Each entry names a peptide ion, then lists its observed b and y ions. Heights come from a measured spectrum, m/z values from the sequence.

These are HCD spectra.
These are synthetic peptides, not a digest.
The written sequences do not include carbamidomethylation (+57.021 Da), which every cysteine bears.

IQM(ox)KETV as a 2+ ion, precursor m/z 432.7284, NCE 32
> 118.086=66 <y1>
> 219.134=58 <y2>
> 242.150=65 <b2>
> 312.157=7 <y5 2+>
> 323.665=7 <b5 2+>
> 348.177=4 <y3>
> 374.189=13 <b6 2+>
> 376.186=25 <y6 2+>
> 389.185=14 <b3>
> 476.271=79 <y4>
> 517.280=7 <b4>
> 623.307=100 <y5>
> 646.323=27 <b5>
> 747.371=17 <b6>
> 751.365=51 <y6>

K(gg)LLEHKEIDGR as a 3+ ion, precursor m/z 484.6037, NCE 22
> 232.140=59 <y2>
> 347.167=8 <y3>
> 356.229=17 <b2>
> 359.198=34 <y6 2+>
> 368.211=6 <b5 2+>
> 427.728=58 <y7 2+>
> 432.259=48 <b6 2+>
> 460.251=17 <y4>
> 469.313=13 <b3>
> 492.249=24 <y8 2+>
> 496.780=27 <b7 2+>
> 548.791=100 <y9 2+>
> 589.294=45 <y5>
> 598.356=19 <b4>
> 605.333=28 <y10 2+>
> 610.835=94 <b9 2+>
> 717.389=9 <y6>
> 735.415=17 <b5>

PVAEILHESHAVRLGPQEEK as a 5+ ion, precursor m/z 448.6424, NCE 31
> 147.113=33 <y1>
> 197.128=32 <b2>
> 268.166=18 <b3>
> 276.155=27 <y2>
> 315.658=2 <y5 2+>
> 371.861=6 <b10 3+>
> 380.721=4 <b7 2+>
> 395.540=2 <b11 3+>
> 397.208=49 <b4>
> 400.711=5 <y7 2+>
> 405.198=10 <y3>
> 421.898=5 <y11 3+>
> 445.243=20 <b8 2+>
> 450.909=5 <y12 3+>
> 478.762=7 <y8 2+>
> 480.597=2 <b13 3+>
> 488.759=3 <b9 2+>
> 493.923=3 <y13 3+>
> 510.292=19 <b5>
> 518.291=1 <b14 3+>
> 528.296=18 <y9 2+>
> 533.257=2 <y4>
> 537.298=22 <b15 3+>
> 539.609=100 <y14 3+>
> 557.288=5 <b10 2+>
> 563.814=35 <y10 2+>
> 569.649=2 <b16 3+>
> 577.304=34 <y15 3+>
> 592.807=6 <b11 2+>
> 612.336=9 <b17 3+>
> 614.999=19 <y16 3+>
> 623.376=3 <b6>
> 630.309=4 <y5>
> 632.344=11 <y11 2+>
> 655.350=4 <b18 3+>
> 658.013=14 <y17 3+>
> 675.860=23 <y12 2+>
> 681.692=27 <y18 3+>
> 687.331=5 <y6>
> 720.391=3 <b13 2+>
> 740.381=29 <y13 2+>
> 800.415=9 <y7>
> 805.444=2 <b15 2+>
> 808.911=21 <y14 2+>
> 865.453=9 <y15 2+>
> 921.995=2 <y16 2+>
> 982.521=2 <b18 2+>
> 1055.584=2 <y9>
> 1126.621=3 <y10>

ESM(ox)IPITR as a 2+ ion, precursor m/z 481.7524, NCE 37
> 175.119=11 <y1>
> 217.082=1 <b2>
> 243.655=5 <y4 2+>
> 276.167=6 <y2>
> 364.117=6 <b3>
> 389.251=5 <y3>
> 486.303=100 <y4>
> 599.388=14 <y5>
> 746.423=2 <y6>

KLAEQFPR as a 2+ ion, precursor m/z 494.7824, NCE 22
> 175.119=3 <y1>
> 242.186=21 <b2>
> 272.172=9 <y2>
> 313.223=6 <b3>
> 419.240=8 <y3>
> 430.735=7 <y7 2+>
> 442.266=8 <b4>
> 547.299=21 <y4>
> 570.325=3 <b5>
> 676.341=17 <y5>
> 717.393=7 <b6>
> 747.378=100 <y6>
> 814.446=1 <b7>
> 860.462=92 <y7>

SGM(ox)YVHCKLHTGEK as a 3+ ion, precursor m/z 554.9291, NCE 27
> 145.061=14 <b2>
> 147.113=14 <y1>
> 292.096=21 <b3>
> 434.225=14 <y4>
> 455.159=7 <b4>
> 486.750=21 <y8 2+>
> 571.283=14 <y5>
> 604.814=36 <y10 2+>
> 615.281=7 <b10 2+>
> 684.367=14 <y6>
> 686.346=100 <y11 2+>
> 758.837=21 <b13 2+>
> 759.863=50 <y12 2+>
> 788.374=29 <y13 2+>

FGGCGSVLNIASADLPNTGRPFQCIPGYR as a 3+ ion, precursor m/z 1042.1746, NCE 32
> 175.119=7 <y1>
> 205.097=4 <b2>
> 262.119=5 <b3>
> 422.149=5 <b4>
> 479.171=4 <b5>
> 492.257=10 <y4>
> 566.203=3 <b6>
> 605.341=1 <y5>
> 665.271=4 <b7>
> 675.840=2 <y11 2+>
> 726.364=2 <y12 2+>
> 765.371=1 <y6>
> 778.355=5 <b8>
> 783.386=2 <y13 2+>
> 831.912=27 <y14 2+>
> 888.454=100 <y15 2+>
> 892.398=3 <b9>
> 893.430=2 <y7>
> 945.968=11 <y16 2+>
> 981.486=13 <y17 2+>
> 1005.482=5 <b10>
> 1025.002=33 <y18 2+>
> 1043.013=5 <b21 2+>
> 1060.521=85 <y19 2+>
> 1117.063=33 <y20 2+>
> 1137.551=8 <y9>
> 1174.084=62 <y21 2+>
> 1180.576=2 <b23 2+>
> 1230.626=71 <y22 2+>
> 1280.161=17 <y23 2+>
> 1323.677=12 <y24 2+>
> 1352.187=18 <y25 2+>
> 1559.752=1 <b16>

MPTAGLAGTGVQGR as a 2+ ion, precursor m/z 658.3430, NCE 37
> 175.119=12 <y1>
> 229.101=13 <b2>
> 232.140=9 <y2>
> 330.148=32 <b3>
> 360.199=6 <y3>
> 401.185=5 <b4>
> 458.207=5 <b5>
> 459.267=2 <y4>
> 516.289=14 <y5>
> 592.823=5 <y13 2+>
> 617.337=11 <y6>
> 674.358=69 <y7>
> 745.395=100 <y8>
> 858.479=26 <y9>
> 915.501=85 <y10>
> 986.538=79 <y11>
> 1087.585=66 <y12>
> 1184.638=18 <y13>

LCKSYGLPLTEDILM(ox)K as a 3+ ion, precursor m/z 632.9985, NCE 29
> 147.113=11 <y1>
> 274.122=11 <b2>
> 294.148=18 <y2>
> 355.171=1 <b6 2+>
> 402.217=4 <b3>
> 407.232=15 <y3>
> 411.713=5 <b7 2+>
> 433.220=6 <y7 2+>
> 460.239=15 <b8 2+>
> 489.249=4 <b4>
> 516.781=3 <b9 2+>
> 520.316=12 <y4>
> 538.289=100 <y9 2+>
> 567.305=2 <b10 2+>
> 623.342=1 <y11 2+>
> 635.343=22 <y5>
> 652.312=2 <b5>
> 689.340=1 <b12 2+>
> 709.334=23 <b6>
> 764.386=24 <y6>
> 802.424=9 <b14 2+>
> 812.437=3 <y14 2+>
> 822.418=53 <b7>
> 865.434=73 <y7>
> 892.452=2 <y15 2+>
> 978.518=18 <y8>
> 1032.555=4 <b9>
> 1075.570=21 <y9>

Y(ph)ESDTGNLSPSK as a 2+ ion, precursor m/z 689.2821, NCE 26
> 147.113=4 <y1>
> 234.145=6 <y2>
> 331.198=70 <y3>
> 373.080=58 <b2>
> 418.230=49 <y4>
> 460.112=10 <b3>
> 503.246=2 <y10 2+>
> 531.314=10 <y5>
> 567.767=1 <y11 2+>
> 575.138=4 <b4>
> 645.357=7 <y6>
> 676.186=9 <b5>
> 702.378=30 <y7>
> 733.208=1 <b6>
> 803.426=28 <y8>
> 847.251=4 <b7>
> 918.453=24 <y9>
> 960.335=14 <b8>
> 1005.485=100 <y10>
> 1047.367=11 <b9>
> 1134.527=4 <y11>

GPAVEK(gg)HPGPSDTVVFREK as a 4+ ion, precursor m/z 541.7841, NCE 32
> 147.113=11 <y1>
> 155.081=32 <b2>
> 226.119=31 <b3>
> 276.155=3 <y2>
> 290.166=3 <y4 2+>
> 325.187=7 <b4>
> 339.700=17 <y5 2+>
> 362.189=2 <b10 3+>
> 389.235=5 <y6 2+>
> 417.217=3 <b7 2+>
> 432.257=7 <y3>
> 439.758=4 <y7 2+>
> 444.570=8 <y12 3+>
> 463.225=3 <b13 3+>
> 490.256=2 <y13 3+>
> 497.272=7 <y8 2+>
> 529.271=3 <b15 3+>
> 570.969=4 <y14 3+>
> 579.325=60 <y4>
> 589.314=14 <y10 2+>
> 613.983=8 <y15 3+>
> 617.825=14 <y11 2+>
> 643.810=14 <b12 2+>
> 647.006=13 <y16 3+>
> 666.351=40 <y12 2+>
> 670.685=16 <y17 3+>
> 673.341=5 <b18 3+>
> 678.393=100 <y5>
> 694.334=19 <b13 2+>
> 734.881=11 <y13 2+>
> 743.868=7 <b14 2+>
> 777.462=15 <y6>
> 833.426=17 <b7>
> 878.509=7 <y7>
> 920.471=10 <y15 2+>
> 993.536=4 <y8>
> 1331.695=4 <y12>

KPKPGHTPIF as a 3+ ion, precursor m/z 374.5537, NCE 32
> 166.086=100 <y1>
> 226.155=15 <b2>
> 279.170=2 <y2>
> 323.195=7 <b6 2+>
> 336.179=6 <y6 2+>
> 354.250=3 <b3>
> 373.719=33 <b7 2+>
> 422.245=17 <b8 2+>
> 451.303=2 <b4>
> 478.787=4 <b9 2+>
> 508.324=1 <b5>
> 614.330=1 <y5>
> 645.383=6 <b6>
> 671.351=11 <y6>
> 746.431=11 <b7>